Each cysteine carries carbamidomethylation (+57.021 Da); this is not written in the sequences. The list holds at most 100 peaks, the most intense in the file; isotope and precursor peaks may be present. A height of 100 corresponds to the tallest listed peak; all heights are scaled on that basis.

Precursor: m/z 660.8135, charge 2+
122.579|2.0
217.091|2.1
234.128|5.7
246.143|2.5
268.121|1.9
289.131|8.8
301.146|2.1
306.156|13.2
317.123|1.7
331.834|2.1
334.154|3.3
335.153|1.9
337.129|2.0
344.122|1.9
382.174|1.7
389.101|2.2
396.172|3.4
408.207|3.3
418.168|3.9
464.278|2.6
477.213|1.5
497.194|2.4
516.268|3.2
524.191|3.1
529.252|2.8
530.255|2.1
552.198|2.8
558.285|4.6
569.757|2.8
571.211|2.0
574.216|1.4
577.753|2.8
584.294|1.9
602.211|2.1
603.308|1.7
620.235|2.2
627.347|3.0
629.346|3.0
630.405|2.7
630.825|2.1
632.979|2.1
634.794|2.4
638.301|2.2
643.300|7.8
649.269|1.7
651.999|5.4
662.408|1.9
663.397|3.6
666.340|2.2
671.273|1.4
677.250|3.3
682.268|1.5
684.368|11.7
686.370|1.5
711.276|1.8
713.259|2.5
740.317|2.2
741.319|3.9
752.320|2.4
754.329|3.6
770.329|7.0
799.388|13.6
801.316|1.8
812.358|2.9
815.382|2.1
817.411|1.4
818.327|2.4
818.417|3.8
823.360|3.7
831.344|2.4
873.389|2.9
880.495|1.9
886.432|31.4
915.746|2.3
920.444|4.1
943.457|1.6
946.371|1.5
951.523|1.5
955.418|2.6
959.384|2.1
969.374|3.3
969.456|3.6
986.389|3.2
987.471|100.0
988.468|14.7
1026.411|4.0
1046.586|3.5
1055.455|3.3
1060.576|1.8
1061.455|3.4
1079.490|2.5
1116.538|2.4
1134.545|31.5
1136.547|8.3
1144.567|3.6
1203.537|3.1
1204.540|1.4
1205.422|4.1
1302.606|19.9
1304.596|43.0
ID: WFTSDGYFVAK
Probability correct: 0.99
Next best: nothing close
Molecular formula: C65H85N13O17; Calculated mass: 1319.6186 Da; Precursor error: -4.7 ppm; Observed mass: 1319.612 Da; Residues whose order the peaks leave open: F8-K11
Ions assigned:
987.471  y9
1134.545  y10
886.432  y8
988.468  y9 isotope
799.388  y7
306.156  a2
684.368  y6
969.456  y9-H2O
334.154  b2
986.389  b8-H2O
627.347  y5
464.278  y4
1116.538  y10-H2O

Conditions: Sample source (organism): Periconia digitata. Recorded for this sample: strain: Y3 (CNCM I-4278); material: mycelium. Cleaved with trypsin. The data come from timsTOF Pro.